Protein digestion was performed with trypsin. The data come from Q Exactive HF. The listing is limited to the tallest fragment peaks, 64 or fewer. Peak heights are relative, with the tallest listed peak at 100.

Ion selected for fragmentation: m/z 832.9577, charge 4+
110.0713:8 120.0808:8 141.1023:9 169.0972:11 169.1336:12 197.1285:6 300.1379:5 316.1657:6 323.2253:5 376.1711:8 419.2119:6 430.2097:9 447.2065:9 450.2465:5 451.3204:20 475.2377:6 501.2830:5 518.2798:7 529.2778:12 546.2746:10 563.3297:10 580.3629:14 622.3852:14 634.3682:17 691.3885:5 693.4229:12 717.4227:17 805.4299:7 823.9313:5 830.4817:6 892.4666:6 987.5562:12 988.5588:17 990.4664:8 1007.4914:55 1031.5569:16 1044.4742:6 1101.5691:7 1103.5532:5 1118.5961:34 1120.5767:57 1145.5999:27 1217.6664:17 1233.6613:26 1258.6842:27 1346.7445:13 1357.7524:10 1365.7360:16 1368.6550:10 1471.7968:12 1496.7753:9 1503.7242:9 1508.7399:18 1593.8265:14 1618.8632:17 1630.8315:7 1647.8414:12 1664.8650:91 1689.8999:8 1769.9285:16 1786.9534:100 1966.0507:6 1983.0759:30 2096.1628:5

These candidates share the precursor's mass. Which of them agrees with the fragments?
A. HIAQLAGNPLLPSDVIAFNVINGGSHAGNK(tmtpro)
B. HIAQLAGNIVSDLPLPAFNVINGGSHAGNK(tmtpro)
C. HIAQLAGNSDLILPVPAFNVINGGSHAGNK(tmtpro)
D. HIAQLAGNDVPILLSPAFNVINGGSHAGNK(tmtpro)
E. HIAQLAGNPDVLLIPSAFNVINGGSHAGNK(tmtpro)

It is C, HIAQLAGNSDLILPVPAFNVINGGSHAGNK(tmtpro). How many b and y ions does each candidate match? 16 for A, 17 for B, 24 for C, 17 for D and 16 for E.

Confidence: 99%
Annotated peaks: imm H = 110.07, imm F = 120.08, internal PA-28 = 141.10, internal PA = 169.10, internal PV-28 = 169.13, internal PV = 197.13, internal PAF = 316.17, internal PAFN = 430.21, b4 = 450.25, y1 = 451.32, internal PAFNV = 529.28, b5 = 563.33, y3 = 622.39, b6 = 634.37, b7 = 691.39, y4 = 693.42, b8 = 805.43, y5 = 830.48, b9 = 892.47, b10-17 = 990.47, b10 = 1007.49, y8 = 1031.56, b11-17 = 1103.55, b11 = 1120.58, y9 = 1145.60, b12 = 1233.66, y10 = 1258.68, b13 = 1346.74, y11 = 1357.75, y12 = 1471.80, y13 = 1618.86, y14 = 1689.90, y15-17 = 1769.93, y15 = 1786.95, y17-17 = 1966.05, y17 = 1983.08, y18 = 2096.16